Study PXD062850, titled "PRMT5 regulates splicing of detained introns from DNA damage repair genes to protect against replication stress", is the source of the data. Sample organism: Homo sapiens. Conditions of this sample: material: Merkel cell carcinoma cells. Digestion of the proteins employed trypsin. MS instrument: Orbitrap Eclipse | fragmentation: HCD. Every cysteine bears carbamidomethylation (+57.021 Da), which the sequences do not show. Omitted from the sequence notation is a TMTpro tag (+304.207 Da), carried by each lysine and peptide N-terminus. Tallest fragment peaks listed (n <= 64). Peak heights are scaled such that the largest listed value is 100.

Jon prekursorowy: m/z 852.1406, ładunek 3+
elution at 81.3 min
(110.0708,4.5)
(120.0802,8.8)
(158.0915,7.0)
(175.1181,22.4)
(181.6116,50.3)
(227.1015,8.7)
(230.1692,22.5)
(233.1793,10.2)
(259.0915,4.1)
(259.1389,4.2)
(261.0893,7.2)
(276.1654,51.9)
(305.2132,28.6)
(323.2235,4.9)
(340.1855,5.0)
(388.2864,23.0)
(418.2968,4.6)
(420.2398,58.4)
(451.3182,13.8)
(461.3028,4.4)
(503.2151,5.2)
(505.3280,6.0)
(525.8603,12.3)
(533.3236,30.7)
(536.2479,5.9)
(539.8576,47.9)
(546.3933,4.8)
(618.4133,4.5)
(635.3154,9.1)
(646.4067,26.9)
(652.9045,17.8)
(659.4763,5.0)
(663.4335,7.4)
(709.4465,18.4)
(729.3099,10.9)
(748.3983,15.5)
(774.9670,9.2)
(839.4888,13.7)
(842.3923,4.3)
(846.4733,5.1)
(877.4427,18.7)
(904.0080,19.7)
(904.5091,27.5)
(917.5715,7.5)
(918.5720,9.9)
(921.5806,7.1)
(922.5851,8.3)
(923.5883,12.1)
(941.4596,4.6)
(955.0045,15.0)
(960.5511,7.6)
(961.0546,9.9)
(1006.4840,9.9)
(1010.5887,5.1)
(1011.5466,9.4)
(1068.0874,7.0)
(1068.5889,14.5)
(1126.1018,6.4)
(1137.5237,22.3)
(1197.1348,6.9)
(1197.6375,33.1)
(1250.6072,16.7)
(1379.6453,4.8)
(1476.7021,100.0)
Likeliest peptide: DILKPEIMEEIVMETR [near certain]
Mods: only the fixed ones
Formula: C100[13C]14H194N22[15N]4O34S2
Error: -1.7 ppm
Bonds covered: 14 of 15
From protein: Exosome complex component RRP4 (EXOSC2, Q13868)
Protein positions: 270-285
Order taken from the database: M13-E14
Identified fragments:
| m/z | ion |
|---|---|
| 158.09 | y1-NH3+ |
| 175.12 | y1+ |
| 227.10 | internal-PE |
| 259.09 | internal-EE |
| 259.14 | y2-NH3+ |
| 261.09 | internal-ME |
| 276.17 | y2+ |
| 305.21 | whole tag |
| 340.19 | internal-PEI |
| 420.24 | b1+ |
| 503.22 | internal-EIME |
| 505.33 | a2+ |
| 533.32 | b2+ |
| 536.25 | y4+ |
| 539.86 | b4++ |
| 546.39 | internal-LK |
| 618.41 | a3+ |
| 635.32 | y5+ |
| 646.41 | b3+ |
| 652.90 | b6++ |
| 659.48 | internal-ILK |
| 709.45 | b7++ |
| 729.31 | internal-PEIMEE |
| 748.40 | y6+ |
| 774.97 | b8++ |
| 839.49 | b9++ |
| 877.44 | y7+ |
| 904.01 | b10++ |
| 904.51 | b10++ M+1 |
| 955.00 | y13++ |
| 960.55 | b11++ |
| 961.05 | b11++ M+1 |
| 1006.48 | y8+ |
| 1011.55 | y14++ |
| 1068.09 | y15++ |
| 1068.59 | y15++ M+1 |
| 1137.52 | y9+ |
| 1250.61 | y10+ |
| 1379.65 | y11+ |
| 1476.70 | y12+ |